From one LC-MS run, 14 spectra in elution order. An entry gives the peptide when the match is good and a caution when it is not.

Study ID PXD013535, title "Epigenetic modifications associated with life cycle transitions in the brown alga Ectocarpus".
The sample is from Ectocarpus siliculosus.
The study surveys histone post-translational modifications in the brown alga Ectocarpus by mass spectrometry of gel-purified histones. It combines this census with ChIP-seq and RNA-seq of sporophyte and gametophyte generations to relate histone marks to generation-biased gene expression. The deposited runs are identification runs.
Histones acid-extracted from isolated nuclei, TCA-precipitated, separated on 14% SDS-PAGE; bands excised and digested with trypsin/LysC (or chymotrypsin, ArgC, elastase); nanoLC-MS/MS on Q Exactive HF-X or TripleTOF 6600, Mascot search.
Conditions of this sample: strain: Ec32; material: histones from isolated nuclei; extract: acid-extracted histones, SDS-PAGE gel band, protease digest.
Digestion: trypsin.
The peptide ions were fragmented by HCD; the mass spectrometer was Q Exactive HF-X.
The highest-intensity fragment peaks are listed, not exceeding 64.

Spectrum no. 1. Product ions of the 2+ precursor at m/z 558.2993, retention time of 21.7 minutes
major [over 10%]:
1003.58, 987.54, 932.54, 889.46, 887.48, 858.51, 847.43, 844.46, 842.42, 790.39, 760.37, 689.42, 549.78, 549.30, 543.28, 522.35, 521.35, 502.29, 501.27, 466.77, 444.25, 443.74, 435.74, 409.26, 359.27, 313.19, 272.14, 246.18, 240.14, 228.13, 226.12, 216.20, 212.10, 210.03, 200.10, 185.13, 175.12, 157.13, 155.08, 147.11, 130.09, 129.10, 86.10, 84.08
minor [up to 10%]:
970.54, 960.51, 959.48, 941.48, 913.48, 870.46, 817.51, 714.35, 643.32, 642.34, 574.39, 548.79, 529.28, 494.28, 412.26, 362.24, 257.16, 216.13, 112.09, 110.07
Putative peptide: RDSNGIAQVR (confidence 85%)
Labelled peaks: {"y1": 175.12, "y8": 844.46, "y9": 959.48, "b2": 272.14, "b6": 643.32, "b7": 714.35, "b8": 842.42, "b9": 941.48, "y2-NH3": 257.16, "a9": 913.48, "parent-H2O++": 549.30, "parent-NH3++": 549.78, "int IAQ": 313.19, "int IAQV": 412.26, "L/I immonium": 86.10, "R-NH3 immonium": 112.09}

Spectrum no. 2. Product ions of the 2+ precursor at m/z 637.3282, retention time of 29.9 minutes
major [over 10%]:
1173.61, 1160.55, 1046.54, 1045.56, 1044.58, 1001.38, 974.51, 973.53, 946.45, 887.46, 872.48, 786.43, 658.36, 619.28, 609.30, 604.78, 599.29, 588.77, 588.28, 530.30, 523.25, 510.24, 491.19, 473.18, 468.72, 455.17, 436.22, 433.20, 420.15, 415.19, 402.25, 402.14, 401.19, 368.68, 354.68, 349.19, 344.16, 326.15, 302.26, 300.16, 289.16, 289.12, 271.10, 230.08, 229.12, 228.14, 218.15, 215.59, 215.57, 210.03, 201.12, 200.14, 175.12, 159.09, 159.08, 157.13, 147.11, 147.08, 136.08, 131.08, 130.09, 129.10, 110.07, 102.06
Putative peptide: LDASTQQQLNR (confidence 99%)
Labelled peaks: {"y1": 175.12, "y2": 289.16, "y3": 402.25, "y4": 530.30, "y5": 658.36, "y6": 786.43, "y7": 887.46, "y8": 974.51, "y10": 1160.55, "b2": 229.12, "b3": 300.16, "a2": 201.12}

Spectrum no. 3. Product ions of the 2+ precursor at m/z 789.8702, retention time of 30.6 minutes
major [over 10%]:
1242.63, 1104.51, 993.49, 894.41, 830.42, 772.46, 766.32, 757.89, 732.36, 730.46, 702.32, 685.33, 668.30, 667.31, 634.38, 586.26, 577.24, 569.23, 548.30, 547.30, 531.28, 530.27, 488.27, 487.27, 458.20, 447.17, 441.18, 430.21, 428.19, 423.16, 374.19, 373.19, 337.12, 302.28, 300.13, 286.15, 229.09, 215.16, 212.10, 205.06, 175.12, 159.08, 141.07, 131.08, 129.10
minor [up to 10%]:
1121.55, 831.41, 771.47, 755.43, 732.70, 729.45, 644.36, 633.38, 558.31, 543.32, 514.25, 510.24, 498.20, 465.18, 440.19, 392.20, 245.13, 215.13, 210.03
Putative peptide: ASAGGNQVKPGFQM(+15.99)GGG (confidence 90%)
Labelled peaks: {"y4": 337.12, "y5": 465.18, "y8": 766.32, "y9": 894.41, "y10": 993.49, "y11": 1121.55, "b2": 159.08, "b6": 458.20, "b7": 586.26, "b8": 685.33, "b13": 1242.63, "y9-CH4SO": 830.42, "y11-NH3": 1104.51, "y15-NH3++": 702.32, "b2-H2O": 141.07, "b3-H2O": 212.10, "b6-H2O": 440.19, "b6-NH3": 441.18, "b7-NH3": 569.23, "b8-H2O": 667.31, "b8-NH3": 668.30, "a2": 131.08, "a6": 430.21, "int GGN": 229.09, "int GNQ": 300.13}

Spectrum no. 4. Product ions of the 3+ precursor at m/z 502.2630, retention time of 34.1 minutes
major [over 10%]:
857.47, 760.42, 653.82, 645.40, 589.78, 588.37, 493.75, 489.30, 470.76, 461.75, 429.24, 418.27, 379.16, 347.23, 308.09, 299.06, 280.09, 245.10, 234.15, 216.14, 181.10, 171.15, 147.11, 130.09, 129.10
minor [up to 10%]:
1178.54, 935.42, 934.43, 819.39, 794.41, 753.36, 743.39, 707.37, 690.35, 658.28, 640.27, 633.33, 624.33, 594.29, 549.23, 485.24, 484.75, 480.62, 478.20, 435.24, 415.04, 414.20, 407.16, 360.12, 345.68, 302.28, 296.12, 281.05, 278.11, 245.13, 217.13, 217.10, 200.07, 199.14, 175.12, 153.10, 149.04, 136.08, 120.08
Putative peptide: VVKPFDEGSENRK (confidence 99%)
Labelled peaks: {"y1": 147.11, "y5": 633.33, "y6": 690.35, "y6++": 345.68, "y7": 819.39, "y8": 934.43, "y10": 1178.54, "y10++": 589.78, "y11++": 653.82, "b2": 199.14, "y1-H2O": 129.10, "y1-NH3": 130.09, "a2": 171.15, "F immonium": 120.08}

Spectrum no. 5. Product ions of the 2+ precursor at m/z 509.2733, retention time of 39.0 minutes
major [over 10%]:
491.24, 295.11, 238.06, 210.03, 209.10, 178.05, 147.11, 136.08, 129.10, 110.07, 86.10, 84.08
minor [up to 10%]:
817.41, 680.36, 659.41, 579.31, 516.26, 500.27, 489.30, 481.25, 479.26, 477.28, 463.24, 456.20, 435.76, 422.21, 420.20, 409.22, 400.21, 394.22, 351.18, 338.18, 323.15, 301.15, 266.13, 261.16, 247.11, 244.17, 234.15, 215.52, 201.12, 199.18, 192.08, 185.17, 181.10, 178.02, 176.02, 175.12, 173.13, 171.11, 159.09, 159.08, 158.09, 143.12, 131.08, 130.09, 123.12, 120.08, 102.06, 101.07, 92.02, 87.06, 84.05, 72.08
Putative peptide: M(+15.99)PNGLAALSK (confidence 75%); SLHTLFGDK (confidence 5%)
The evidence is split between these peptides.
Labelled peaks (first sequence): {"y1": 147.11, "y2": 234.15, "y5": 489.30, "y7": 659.41, "y9++": 435.76, "y1-H2O": 129.10, "y1-NH3": 130.09, "parent-CH4SO++": 477.28, "parent-H2O++": 500.27, "K-NH3 immonium": 84.08, "L/I immonium": 86.10, "N immonium": 87.06}

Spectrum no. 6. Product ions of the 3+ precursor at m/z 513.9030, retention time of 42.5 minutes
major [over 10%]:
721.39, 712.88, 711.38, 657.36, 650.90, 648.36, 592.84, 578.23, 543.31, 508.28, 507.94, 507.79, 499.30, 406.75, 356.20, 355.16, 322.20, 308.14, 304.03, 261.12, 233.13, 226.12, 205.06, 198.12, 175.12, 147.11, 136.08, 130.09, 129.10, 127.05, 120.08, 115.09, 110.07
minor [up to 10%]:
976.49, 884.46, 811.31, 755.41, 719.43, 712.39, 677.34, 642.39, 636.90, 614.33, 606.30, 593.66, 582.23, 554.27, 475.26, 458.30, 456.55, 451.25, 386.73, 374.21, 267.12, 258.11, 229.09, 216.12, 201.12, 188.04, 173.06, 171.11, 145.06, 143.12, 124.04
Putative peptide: GDPYMADIANNCKK (confidence 85%)
Labelled peaks: {"y1": 147.11, "y5": 606.30, "y6": 677.34, "y9": 976.49, "y10++": 554.27, "y12+++": 456.55, "b2": 173.06, "y1-H2O": 129.10, "y1-NH3": 130.09, "a2": 145.06, "Y immonium": 136.08}

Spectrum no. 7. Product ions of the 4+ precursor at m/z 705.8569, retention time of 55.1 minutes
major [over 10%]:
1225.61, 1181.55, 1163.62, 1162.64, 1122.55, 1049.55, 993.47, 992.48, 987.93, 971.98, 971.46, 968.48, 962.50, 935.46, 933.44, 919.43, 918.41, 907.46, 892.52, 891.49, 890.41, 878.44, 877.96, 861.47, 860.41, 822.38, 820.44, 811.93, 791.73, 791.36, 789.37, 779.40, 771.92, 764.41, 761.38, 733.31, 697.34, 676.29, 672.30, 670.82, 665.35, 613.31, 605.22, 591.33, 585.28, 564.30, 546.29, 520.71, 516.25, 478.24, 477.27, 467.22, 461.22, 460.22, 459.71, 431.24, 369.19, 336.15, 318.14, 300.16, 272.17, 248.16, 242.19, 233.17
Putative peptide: TSFIKPYNN(+0.98)DPSVGHLSTPVTSSAATK (confidence 80%); TSFIKPYN(+0.98)NDPSVGHLSTPVTSSAATK (confidence 15%)
These differ only in where the modification sits.
Labelled peaks (first sequence): {"y2": 248.16, "y5": 477.27, "y6": 564.30, "y7": 665.35, "y8": 764.41, "y9": 861.47, "y9++": 431.24, "y10": 962.50, "y11": 1049.55, "y12": 1162.64, "y16++": 771.92, "y17++": 820.44, "y18++": 877.96, "y19++": 935.46, "y20++": 992.48, "y22++": 1122.55, "b3": 336.15, "b10": 1181.55, "y6-H2O": 546.29, "y17-NH3++": 811.93, "b3-H2O": 318.14, "b18-H2O++": 971.46, "b18-NH3++": 971.98, "int PSVGH": 478.24, "int PYNN(+0.98)D": 605.22}

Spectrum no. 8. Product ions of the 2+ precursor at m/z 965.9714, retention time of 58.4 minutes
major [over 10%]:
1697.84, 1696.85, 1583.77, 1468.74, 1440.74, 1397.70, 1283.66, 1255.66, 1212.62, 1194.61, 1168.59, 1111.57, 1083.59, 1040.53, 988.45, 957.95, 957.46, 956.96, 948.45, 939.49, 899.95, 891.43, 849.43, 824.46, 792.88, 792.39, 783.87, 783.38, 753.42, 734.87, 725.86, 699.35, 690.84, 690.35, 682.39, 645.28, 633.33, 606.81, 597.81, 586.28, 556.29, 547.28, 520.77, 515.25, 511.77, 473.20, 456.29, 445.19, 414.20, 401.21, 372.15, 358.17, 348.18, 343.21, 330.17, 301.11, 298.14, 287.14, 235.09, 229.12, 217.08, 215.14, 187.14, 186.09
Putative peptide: SVRLPEAADTATANADLTD (confidence 99%)
Labelled peaks: {"y2": 235.09, "y3": 348.18, "b3": 343.21, "b4": 456.29, "b6": 682.39, "b7": 753.42, "b8": 824.46, "b9": 939.49, "b10": 1040.53, "b10++": 520.77, "b11": 1111.57, "b11++": 556.29, "b12": 1212.62, "b12++": 606.81, "b13": 1283.66, "b14": 1397.70, "b14++": 699.35, "b15": 1468.74, "b15++": 734.87, "b16": 1583.77, "b16++": 792.39, "b17": 1696.85, "y2-H2O": 217.08, "y3-H2O": 330.17, "y4-H2O": 445.19, "b10-H2O++": 511.77, "b11-H2O++": 547.28, "b12-H2O": 1194.61, "b12-H2O++": 597.81, "b13-H2O++": 633.33, "b14-H2O++": 690.35, "b14-NH3++": 690.84, "b16-H2O++": 783.38, "b16-NH3++": 783.87, "a13": 1255.66, "a15": 1440.74, "parent-H2O++": 956.96, "parent-NH3++": 957.46, "int AN": 186.09, "int LT-CO": 187.14, "int LT": 215.14, "int DL": 229.12, "int TAN": 287.14, "int PEA": 298.14, "int NAD": 301.11, "int ATAN": 358.17, "int ANAD": 372.15, "int ADLT": 401.21, "int NADL": 414.20, "b16++ iso1": 792.88}

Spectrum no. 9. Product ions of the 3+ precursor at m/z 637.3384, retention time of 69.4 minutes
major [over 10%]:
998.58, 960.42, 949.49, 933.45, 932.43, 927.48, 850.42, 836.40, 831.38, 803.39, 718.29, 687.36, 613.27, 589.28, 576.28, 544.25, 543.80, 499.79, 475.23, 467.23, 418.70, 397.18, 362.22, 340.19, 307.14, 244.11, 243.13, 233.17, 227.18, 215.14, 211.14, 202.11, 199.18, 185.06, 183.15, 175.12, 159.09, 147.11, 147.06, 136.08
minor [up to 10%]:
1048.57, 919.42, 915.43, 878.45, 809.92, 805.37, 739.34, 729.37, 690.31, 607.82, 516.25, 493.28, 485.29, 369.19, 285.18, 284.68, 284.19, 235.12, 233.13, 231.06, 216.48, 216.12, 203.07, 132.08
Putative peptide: PLELSDGAEPGEIKLWR (confidence 65%)
Labelled peaks: {"y1": 175.12, "y8": 998.58, "y8++": 499.79, "y13++": 729.37, "b2": 211.14, "b3": 340.19, "a2": 183.15, "W immonium": 159.09}

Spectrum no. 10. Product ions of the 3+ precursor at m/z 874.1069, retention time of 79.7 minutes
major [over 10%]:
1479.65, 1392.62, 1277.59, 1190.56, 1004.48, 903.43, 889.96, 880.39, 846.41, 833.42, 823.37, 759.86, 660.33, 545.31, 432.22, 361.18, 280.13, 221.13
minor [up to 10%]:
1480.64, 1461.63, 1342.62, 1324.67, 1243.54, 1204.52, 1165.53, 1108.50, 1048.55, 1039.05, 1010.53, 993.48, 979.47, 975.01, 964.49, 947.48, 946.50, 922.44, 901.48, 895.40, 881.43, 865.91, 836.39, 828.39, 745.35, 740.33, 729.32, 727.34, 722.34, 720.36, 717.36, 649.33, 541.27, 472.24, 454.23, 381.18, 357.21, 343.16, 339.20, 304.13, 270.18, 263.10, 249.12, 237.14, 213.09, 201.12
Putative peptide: VHEELNNKPYVINDLLGAGYTFN (confidence 90%)
Labelled peaks: {"y2": 280.13, "y3": 381.18, "y7": 729.32, "b2": 237.14, "b6": 722.34, "b7": 836.39, "b8": 964.49, "b14++": 833.42, "b15++": 889.96, "b16++": 946.50, "b17++": 975.01, "b18++": 1010.53, "b19++": 1039.05, "y2-NH3": 263.10}

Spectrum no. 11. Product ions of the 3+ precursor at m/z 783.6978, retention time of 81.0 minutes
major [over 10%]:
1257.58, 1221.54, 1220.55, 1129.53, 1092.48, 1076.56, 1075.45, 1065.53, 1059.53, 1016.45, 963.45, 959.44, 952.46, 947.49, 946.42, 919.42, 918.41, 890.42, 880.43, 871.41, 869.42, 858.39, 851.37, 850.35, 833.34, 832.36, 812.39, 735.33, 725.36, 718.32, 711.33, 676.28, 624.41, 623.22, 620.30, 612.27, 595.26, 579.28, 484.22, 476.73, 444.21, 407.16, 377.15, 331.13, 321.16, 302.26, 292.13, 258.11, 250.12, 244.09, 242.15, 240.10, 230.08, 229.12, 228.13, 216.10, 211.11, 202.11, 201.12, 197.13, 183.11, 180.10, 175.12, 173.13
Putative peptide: INTDYQDLEQLM(+15.99)GSIQYACK (confidence 99%)
Labelled peaks: {"y2": 250.12, "y3": 321.16, "y4": 484.22, "y5": 612.27, "y6": 725.36, "y7": 812.39, "y8": 869.42, "y9": 1016.45, "y10": 1129.53, "y11": 1257.58, "b2": 228.13, "b4": 444.21, "b6": 735.33, "b7": 850.35, "b8": 963.45, "b9": 1092.48, "b10": 1220.55, "y5-NH3": 595.26, "y9-CH4SO": 952.46, "y11-H2O++": 620.30, "b2-NH3": 211.11, "b6-NH3": 718.32, "b7-H2O": 832.36, "b7-NH3": 833.34, "b8-NH3": 946.42, "b9-NH3": 1075.45, "int SI-CO": 173.13, "int SI-H2O": 183.11, "int SI": 201.12, "int NT": 216.10, "int DL": 229.12, "int EQ-H2O": 240.10, "int QL": 242.15, "int QD": 244.09, "int EQ": 258.11, "int YQ": 292.13, "int NTD": 331.13, "int DYQ": 407.16}

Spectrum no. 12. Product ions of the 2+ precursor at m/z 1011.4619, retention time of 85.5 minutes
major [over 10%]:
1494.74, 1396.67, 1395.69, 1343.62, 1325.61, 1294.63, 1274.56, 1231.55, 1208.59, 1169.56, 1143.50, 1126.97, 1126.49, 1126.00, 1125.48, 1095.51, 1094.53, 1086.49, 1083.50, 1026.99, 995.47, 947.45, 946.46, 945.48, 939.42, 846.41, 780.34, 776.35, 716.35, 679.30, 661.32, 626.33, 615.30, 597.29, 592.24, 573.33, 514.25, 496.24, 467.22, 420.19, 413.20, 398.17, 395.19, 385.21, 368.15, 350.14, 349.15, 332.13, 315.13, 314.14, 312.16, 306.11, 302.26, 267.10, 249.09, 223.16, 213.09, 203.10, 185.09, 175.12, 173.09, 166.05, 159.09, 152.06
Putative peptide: IAYGGAQDYFGVTPDVTTM(+15.99) (confidence 99%)
Labelled peaks: {"y1": 166.05, "y2": 267.10, "y3": 368.15, "y4": 467.22, "y6": 679.30, "y7": 780.34, "y10": 1083.50, "b8": 776.35, "b9": 939.42, "b10": 1086.49, "b11": 1143.50, "b13": 1343.62, "y2-CH4SO": 203.10, "y2-H2O": 249.09, "y3-H2O": 350.14, "y6-CH4SO": 615.30, "y7-CH4SO": 716.35, "b11-NH3": 1126.49, "b13-H2O": 1325.61, "int PD-CO": 185.09, "int PD": 213.09, "int PDV": 312.16, "int TPD": 314.14, "int AQD": 315.13, "int VTPD": 413.20, "int PDVTT": 514.25}

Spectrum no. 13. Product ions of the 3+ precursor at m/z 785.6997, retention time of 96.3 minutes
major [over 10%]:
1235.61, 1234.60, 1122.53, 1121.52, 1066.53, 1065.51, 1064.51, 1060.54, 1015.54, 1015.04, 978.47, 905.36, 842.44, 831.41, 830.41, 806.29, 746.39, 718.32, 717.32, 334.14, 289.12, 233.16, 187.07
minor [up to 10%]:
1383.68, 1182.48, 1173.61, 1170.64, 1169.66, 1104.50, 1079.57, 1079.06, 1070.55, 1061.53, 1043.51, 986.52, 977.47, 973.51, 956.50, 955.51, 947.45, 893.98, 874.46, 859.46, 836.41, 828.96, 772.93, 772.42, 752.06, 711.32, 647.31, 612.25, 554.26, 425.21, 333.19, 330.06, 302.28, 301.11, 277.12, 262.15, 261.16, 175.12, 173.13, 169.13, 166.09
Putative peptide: VM(+15.99)EDGEEVFELSNIVNEAWK with an M+1 precursor (confidence 90%)
Labelled peaks: {"y2": 333.19, "y5": 647.31, "y6": 746.39, "y7": 859.46, "y8": 973.51, "y9": 1060.54, "y10": 1173.61, "b7": 806.29, "b8": 905.36, "y7-NH3": 842.44, "y8-H2O": 955.51, "y8-NH3": 956.50, "y9-NH3": 1043.51, "y14-H2O++": 830.41}

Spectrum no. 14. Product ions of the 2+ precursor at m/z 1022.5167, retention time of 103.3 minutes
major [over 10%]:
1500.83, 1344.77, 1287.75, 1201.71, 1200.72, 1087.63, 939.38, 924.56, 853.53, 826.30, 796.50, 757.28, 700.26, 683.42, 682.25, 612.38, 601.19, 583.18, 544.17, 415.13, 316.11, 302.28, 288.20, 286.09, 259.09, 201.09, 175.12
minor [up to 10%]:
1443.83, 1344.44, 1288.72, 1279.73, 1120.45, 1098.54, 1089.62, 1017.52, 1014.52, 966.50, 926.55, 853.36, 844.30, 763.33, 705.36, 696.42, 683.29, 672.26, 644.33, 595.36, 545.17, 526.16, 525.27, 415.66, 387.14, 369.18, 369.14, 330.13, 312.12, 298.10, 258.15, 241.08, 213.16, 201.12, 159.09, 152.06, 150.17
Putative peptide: C(+39.99)AAEEGVGSLYAGLAPNILR (confidence 70%)
Labelled peaks: {"y1": 175.12, "y2": 288.20, "y5": 612.38, "y6": 683.42, "y7": 796.50, "y8": 853.53, "y9": 924.56, "y10": 1087.63, "y11": 1200.72, "y12": 1287.75, "y13": 1344.77, "y14": 1443.83, "b3": 286.09, "b4": 415.13, "b5": 544.17, "b6": 601.19, "b7": 700.26, "b8": 757.28, "y5-NH3": 595.36, "b5-H2O": 526.16, "b6-H2O": 583.18, "b7-H2O": 682.25, "b9-H2O": 826.30, "b10-H2O": 939.38, "int AE": 201.09, "int SL": 201.12, "int EE-H2O": 241.08, "int GSL": 258.15, "int EE": 259.09, "int EEG-H2O": 298.10, "int AEE-H2O": 312.12, "int EEG": 316.11, "int AEE": 330.13}